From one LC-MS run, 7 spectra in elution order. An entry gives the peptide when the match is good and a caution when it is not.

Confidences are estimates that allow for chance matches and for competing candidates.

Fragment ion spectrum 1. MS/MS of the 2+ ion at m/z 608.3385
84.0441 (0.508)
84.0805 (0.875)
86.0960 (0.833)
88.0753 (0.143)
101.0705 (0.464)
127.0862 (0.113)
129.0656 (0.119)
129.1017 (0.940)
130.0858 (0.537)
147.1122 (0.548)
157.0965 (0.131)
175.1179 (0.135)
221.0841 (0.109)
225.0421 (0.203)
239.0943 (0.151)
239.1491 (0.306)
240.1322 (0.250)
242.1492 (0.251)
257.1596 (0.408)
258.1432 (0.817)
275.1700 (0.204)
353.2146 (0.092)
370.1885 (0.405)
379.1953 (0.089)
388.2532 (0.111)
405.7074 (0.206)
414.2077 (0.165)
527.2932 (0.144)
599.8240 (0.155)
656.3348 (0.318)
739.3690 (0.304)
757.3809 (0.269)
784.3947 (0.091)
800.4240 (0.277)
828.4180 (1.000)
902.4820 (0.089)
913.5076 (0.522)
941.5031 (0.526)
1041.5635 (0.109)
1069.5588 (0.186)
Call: (cam)-RAELETALQK, speculative; alternatively RAE(cam)LETALQK, speculative
Positional isomers that this scan does not fully resolve.
Observed mass: 1214.662 Da
Ions assigned, taking the likeliest candidate: y1 = 147.1122, y2 = 275.1700, y3 = 388.2532, b3 = 414.2077, b4 = 527.2932, b5 = 656.3348, b6 = 757.3809, b6 2+ = 379.1953, b7 = 828.4180, b8 = 941.5031, b9 = 1069.5588, y1-H2O = 129.1017, y1-NH3 = 130.0858, y2-H2O = 257.1596, y2-NH3 = 258.1432, b6-H2O = 739.3690, b6-H2O 2+ = 370.1885, b7-H2O 2+ = 405.7074, a7 = 800.4240, a8 = 913.5076, a9 = 1041.5635, precursor-NH3 2+ = 599.8240, int(LQ) = 242.1492, Imm-E-H2O = 84.0441, Imm-K-NH3 = 84.0805, Imm-L/I = 86.0960, Imm-Q = 101.0705

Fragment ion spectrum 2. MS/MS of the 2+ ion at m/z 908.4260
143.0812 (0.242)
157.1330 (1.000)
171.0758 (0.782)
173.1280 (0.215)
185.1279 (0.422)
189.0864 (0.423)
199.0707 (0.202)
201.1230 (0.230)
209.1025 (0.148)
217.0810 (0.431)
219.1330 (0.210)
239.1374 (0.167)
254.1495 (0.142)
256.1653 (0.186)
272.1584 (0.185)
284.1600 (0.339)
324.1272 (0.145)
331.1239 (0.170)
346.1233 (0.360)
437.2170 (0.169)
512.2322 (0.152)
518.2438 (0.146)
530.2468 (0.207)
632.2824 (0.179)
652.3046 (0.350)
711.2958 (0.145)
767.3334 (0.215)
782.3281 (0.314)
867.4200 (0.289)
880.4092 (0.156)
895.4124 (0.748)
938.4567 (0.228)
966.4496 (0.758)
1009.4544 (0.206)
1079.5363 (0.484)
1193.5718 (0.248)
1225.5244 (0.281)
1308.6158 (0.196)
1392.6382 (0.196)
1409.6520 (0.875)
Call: AISEELDHALNDM(cam)TSI, fair
Observed mass: 1814.837 Da
Ions assigned: y2 = 219.1330, b2 = 185.1279, b3 = 272.1584, b5 = 530.2468, b8 = 895.4124, b9 = 966.4496, b10 = 1079.5363, b11 = 1193.5718, b12 = 1308.6158, y2-H2O = 201.1230, b3-H2O = 254.1495, b5-H2O = 512.2322, a2 = 157.1330, a8 = 867.4200, a9 = 938.4567, int(DHA) = 324.1272, int(SEE) = 346.1233

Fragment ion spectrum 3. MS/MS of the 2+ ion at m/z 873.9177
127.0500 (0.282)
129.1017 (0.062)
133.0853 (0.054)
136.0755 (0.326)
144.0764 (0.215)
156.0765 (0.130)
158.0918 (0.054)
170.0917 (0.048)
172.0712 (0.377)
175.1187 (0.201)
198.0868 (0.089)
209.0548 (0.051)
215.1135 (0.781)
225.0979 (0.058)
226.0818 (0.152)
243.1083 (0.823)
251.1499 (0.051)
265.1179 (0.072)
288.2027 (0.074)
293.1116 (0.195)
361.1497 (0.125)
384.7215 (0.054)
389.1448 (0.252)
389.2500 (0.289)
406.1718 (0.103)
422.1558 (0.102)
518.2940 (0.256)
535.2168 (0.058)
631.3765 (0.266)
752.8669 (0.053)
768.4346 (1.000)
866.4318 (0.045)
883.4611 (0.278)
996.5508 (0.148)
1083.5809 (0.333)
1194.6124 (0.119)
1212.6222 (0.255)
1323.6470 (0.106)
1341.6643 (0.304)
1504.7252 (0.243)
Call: (cam)-NAYEESLDHLETLR, good
Backbone bonds with an ion: 13 of 13
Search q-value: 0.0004
Observed mass: 1745.821 Da
Residues whose order the peaks leave open: none
Ions assigned: y1 = 175.1187, y2 = 288.2027, y3 = 389.2500, y4 = 518.2940, y5 = 631.3765, y6 = 768.4346, y7 = 883.4611, y8 = 996.5508, y9 = 1083.5809, y10 = 1212.6222, y11 = 1341.6643, y12 = 1504.7252, y12 2+ = 752.8669, b1 = 172.0712, b2 = 243.1083, b3 = 406.1718, b4 = 535.2168, y1-NH3 = 158.0918, y7-NH3 = 866.4318, y10-H2O = 1194.6124, y11-H2O = 1323.6470, b2-H2O = 225.0979, b2-NH3 = 226.0818, b3-NH3 = 389.1448, a1 = 144.0764, a2 = 215.1135, int(HL) = 251.1499, int(YE-CO) = 265.1179, int(YE) = 293.1116, int(YEE) = 422.1558, Imm-Y = 136.0755

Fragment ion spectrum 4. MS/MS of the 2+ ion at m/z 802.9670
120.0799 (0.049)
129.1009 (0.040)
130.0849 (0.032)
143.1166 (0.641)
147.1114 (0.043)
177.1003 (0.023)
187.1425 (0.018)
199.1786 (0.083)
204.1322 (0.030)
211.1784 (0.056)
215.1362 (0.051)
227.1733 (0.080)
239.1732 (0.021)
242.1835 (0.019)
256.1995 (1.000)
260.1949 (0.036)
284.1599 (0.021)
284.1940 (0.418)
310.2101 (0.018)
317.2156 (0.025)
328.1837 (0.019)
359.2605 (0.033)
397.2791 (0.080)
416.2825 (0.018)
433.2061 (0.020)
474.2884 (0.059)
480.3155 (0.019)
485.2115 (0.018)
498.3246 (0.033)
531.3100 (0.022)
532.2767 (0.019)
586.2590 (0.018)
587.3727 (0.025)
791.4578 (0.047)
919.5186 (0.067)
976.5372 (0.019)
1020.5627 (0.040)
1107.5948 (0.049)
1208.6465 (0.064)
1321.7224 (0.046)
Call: (cam)-LLLTSTGAGFIDVIK, fair
Observed mass: 1603.919 Da
Ions assigned: y1 = 147.1114, y2 = 260.1949, y3 = 359.2605, y4 = 474.2884, y5 = 587.3727, y7 = 791.4578, y9 = 919.5186, y10 = 1020.5627, y11 = 1107.5948, y12 = 1208.6465, y13 = 1321.7224, b2 = 284.1940, b3 = 397.2791, b4 = 498.3246, y1-H2O = 129.1009, y1-NH3 = 130.0849, y2-H2O = 242.1835, b4-H2O = 480.3155, a1 = 143.1166, a2 = 256.1995, int(LT-CO) = 187.1425, int(LL-CO) = 199.1786, int(LT) = 215.1362, int(LL) = 227.1733, int(IDV) = 328.1837, int(GFID) = 433.2061, Imm-F = 120.0799

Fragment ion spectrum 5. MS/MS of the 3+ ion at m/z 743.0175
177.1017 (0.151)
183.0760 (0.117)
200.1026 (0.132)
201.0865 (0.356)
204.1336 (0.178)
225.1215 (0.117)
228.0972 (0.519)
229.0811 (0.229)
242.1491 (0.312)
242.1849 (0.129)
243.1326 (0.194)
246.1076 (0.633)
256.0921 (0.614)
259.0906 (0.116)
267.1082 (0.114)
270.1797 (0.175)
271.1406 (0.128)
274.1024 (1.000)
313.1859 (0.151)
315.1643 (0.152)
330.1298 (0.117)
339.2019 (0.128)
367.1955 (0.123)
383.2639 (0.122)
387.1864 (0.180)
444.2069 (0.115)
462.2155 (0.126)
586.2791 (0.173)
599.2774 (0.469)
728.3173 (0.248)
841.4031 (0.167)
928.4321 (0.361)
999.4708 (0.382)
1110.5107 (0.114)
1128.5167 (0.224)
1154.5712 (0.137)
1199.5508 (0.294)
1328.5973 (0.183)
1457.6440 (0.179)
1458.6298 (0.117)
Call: (cam)-SELQAALEEAEASLEHEEGK, speculative; alternatively (cam)-SEIQAALEEAEASLEHEEGK, speculative
The I/L forms fit the peaks equally well.
Observed mass: 2226.031 Da
Ions assigned, taking the likeliest candidate: y2 = 204.1336, y4 = 462.2155, y5 = 599.2774, y6 = 728.3173, y7 = 841.4031, y8 = 928.4321, y9 = 999.4708, y10 = 1128.5167, y11 = 1199.5508, y12 = 1328.5973, y13 = 1457.6440, b2 = 274.1024, b3 = 387.1864, b5 = 586.2791, y3-H2O = 315.1643, y4-H2O = 444.2069, y10-H2O = 1110.5107, b2-H2O = 256.0921, a2 = 246.1076, int(EA-H2O) = 183.0760, int(QA) = 200.1026, int(EA) = 201.0865, int(EL-H2O) = 225.1215, int(LQ) = 242.1491, int(EL) = 243.1326, int(EE) = 259.0906, int(EH) = 267.1082, int(QAA) = 271.1406, int(LQA) = 313.1859, int(EEA) = 330.1298

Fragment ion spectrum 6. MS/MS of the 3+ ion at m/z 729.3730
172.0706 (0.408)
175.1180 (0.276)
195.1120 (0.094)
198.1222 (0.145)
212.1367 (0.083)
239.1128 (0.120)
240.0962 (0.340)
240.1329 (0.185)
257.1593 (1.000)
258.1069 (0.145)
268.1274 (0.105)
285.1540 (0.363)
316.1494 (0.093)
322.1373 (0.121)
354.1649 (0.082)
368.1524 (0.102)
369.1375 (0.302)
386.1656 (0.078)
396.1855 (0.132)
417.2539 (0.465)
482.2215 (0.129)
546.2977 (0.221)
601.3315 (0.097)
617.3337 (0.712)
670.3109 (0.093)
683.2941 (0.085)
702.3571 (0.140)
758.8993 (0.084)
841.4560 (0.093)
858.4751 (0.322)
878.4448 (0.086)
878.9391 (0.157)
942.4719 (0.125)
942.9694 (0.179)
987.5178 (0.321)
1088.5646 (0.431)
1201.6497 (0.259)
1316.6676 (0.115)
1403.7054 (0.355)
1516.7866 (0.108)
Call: (cam)-NLQQEISDLTEQIAEGGKR, good
Backbone bonds with an ion: 13 of 18
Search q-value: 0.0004
Observed mass: 2185.097 Da
Residues whose order the peaks leave open: Q3-E5, Q12-I13, G16-K18
Ions assigned: y1 = 175.1180, y4 = 417.2539, y5 = 546.2977, y6 = 617.3337, y8 = 858.4751, y9 = 987.5178, y10 = 1088.5646, y11 = 1201.6497, y11 2+ = 601.3315, y12 = 1316.6676, y13 = 1403.7054, y13 2+ = 702.3571, y14 = 1516.7866, y14 2+ = 758.8993, b1 = 172.0706, b2 = 285.1540, b5 = 670.3109, y8-NH3 = 841.4560, y16-H2O 2+ = 878.4448, y16-NH3 2+ = 878.9391, y17-H2O 2+ = 942.4719, y17-NH3 2+ = 942.9694, b2-NH3 = 268.1274, b3-NH3 = 396.1855, a2 = 257.1593, int(QE-H2O) = 240.0962, int(QE) = 258.1069, int(ISD) = 316.1494, int(QQE-H2O) = 368.1524, int(QQE) = 386.1656

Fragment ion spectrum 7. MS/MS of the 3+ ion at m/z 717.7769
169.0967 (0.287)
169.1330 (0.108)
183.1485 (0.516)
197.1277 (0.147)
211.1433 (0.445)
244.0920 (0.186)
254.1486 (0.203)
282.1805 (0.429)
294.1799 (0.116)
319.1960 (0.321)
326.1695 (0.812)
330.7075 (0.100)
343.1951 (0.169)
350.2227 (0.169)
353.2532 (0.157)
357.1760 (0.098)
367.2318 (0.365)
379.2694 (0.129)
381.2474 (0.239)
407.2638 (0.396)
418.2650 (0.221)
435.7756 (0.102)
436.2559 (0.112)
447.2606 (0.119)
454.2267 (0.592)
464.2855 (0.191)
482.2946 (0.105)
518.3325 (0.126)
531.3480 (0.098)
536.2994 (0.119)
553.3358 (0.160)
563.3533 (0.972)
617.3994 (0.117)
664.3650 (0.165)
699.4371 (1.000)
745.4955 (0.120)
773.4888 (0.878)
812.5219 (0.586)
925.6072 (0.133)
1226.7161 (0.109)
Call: (cam)-VPLPVPLPLDQIIPAIVTAK, fair
Observed mass: 2150.309 Da
Ions assigned: y3 = 319.1960, y4 = 418.2650, y5 = 531.3480, y7 = 699.4371, y7 2+ = 350.2227, y8 = 812.5219, y9 = 925.6072, b2 = 254.1486, b3 = 367.2318, b4 = 464.2855, b5 = 563.3533, b7 = 773.4888, b11 = 1226.7161, y10-H2O 2+ = 518.3325, a7 = 745.4955, int(PA) = 169.0967, int(PV-CO) = 169.1330, int(PL-CO) = 183.1485, int(PV) = 197.1277, int(PL) = 211.1433, int(DQ) = 244.0920, int(IPA) = 282.1805, int(PVP) = 294.1799, int(PLD) = 326.1695, int(LDQ) = 357.1760, int(PAIV) = 381.2474, int(PLPV) = 407.2638, int(PLDQ) = 454.2267, int(PAIVT) = 482.2946, int(PAIVTA) = 553.3358, int(PLPVPL) = 617.3994, int(PLPLDQ) = 664.3650

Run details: Experimental condition: genotype: wild type. Protein digestion was performed with trypsin. Dissociation method: HCD.